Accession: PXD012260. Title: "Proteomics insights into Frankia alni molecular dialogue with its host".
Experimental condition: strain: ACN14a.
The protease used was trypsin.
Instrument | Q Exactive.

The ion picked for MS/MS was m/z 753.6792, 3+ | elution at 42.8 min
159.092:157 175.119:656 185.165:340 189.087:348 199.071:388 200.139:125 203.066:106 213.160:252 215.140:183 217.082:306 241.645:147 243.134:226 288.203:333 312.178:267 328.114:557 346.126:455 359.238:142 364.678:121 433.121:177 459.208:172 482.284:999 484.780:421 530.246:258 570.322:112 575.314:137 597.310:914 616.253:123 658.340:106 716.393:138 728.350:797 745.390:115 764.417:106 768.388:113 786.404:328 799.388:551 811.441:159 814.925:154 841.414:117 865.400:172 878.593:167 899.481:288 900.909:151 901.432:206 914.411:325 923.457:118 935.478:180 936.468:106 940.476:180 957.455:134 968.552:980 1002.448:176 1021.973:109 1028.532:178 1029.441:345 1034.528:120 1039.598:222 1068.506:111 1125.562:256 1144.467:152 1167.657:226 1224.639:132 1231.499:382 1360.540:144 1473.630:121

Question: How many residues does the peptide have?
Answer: A total of 20 residues.

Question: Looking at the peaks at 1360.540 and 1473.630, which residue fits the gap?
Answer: gap=113.090; residue=leucine or isoleucine (L/I); residue mass=113.084

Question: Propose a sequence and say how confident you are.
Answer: DTELAKQLESDDDAMDGLHR
Posterior probability: 0.99
Not ruled out: none close

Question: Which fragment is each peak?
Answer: 482.284 = y4; 597.310 = y5; 728.350 = y6; 175.119 = y1; 328.114 = b3-H2O; 799.388 = y7; 346.126 = b3; 199.071 = b2-H2O; 1231.499 = y11; 189.087 = a2; 1029.441 = y9; 786.404 = b7; 914.411 = y8; 217.082 = b2; 899.481 = b8; 312.178 = y2; 530.246 = b5; 243.134 = internal-EL; 215.140 = internal-EL-CO; 1028.532 = b9; 433.121 = internal-SDDD; 865.400 = y15++; 459.208 = b4; 1144.467 = y10; 900.909 = y16++; 241.645 = y4++; 1360.540 = y12; 957.455 = y17++; 200.139 = internal-AK; 616.253 = y11++; 364.678 = y6++; 1473.630 = y13; 768.388 = b7-H2O; 1021.973 = y18++; 658.340 = b6; 203.066 = internal-SD

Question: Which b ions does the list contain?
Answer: b2, b3, b4, b5, b6, b7, b8 and b9.

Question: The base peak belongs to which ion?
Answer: The peak at m/z 482.284 belongs to y4, i.e. the last 4 residues (GLHR), charge 1+.

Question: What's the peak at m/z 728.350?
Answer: The peak at m/z 728.350 is y6: the last 6 residues (MDGLHR), charge 1+.

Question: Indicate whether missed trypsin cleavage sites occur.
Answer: The sequence shows 1: after K6.